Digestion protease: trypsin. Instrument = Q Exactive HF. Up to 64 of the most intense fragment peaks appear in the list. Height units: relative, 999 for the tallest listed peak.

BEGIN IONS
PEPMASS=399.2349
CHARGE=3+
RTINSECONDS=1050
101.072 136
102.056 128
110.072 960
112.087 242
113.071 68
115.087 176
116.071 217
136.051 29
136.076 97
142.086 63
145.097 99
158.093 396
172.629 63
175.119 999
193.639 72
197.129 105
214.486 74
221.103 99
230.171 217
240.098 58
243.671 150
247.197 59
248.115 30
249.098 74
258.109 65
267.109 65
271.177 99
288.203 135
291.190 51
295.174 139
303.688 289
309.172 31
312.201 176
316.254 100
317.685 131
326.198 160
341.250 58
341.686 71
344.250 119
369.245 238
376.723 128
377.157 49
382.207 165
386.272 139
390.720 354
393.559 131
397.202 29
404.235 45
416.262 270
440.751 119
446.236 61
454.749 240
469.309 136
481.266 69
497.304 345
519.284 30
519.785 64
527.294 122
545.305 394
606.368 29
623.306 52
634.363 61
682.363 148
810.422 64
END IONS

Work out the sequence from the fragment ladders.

The 3+ precursor at m/z 399.2349 corresponds to a neutral mass of 1194.683 Da.

y series, C-terminal end first, starting from the mass of water plus a proton (19.018):
y1 175.119: +156.101 = R
y2 288.203: +113.084 = L/I
y3 416.262: +128.059 = Q
y4 545.305: +129.043 = E
y5 682.363: +137.058 = H
y6 810.422: +128.059 = Q
The gap from the last y ion to the whole peptide (MH+) is 385.27, which corresponds to R with the terminal +229.16

The matching sequence is [TMT6plex]-RQHEQLR, which has a calculated mass of 1194.678 Da. Telling L from I takes more than these masses.

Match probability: 99%
Ions assigned: imm(Q) at 101.072; imm(E) at 102.056; imm(H) at 110.072; imm(R-NH3) at 112.087; y1-NH3 at 158.093; y1 at 175.119; b1++ at 193.639; cleaved tag at 230.171; EQ-H2O internal at 240.098; HE-H2O internal at 249.098; EQ internal at 258.109; HE internal at 267.109; y2-NH3 at 271.177; y2 at 288.203; b3-NH3++ at 317.685; b3++ at 326.198; y5++ at 341.686; b4-NH3++ at 382.207; b1 at 386.272; b4++ at 390.720; precursor-NH3+++ at 393.559; y6-NH3++ at 397.202; y3 at 416.262; b5-NH3++ at 446.236; b5++ at 454.749; b2-NH3 at 497.304; y4-H2O at 527.294; y4 at 545.305; b3-NH3 at 634.363; y5 at 682.363; y6 at 810.422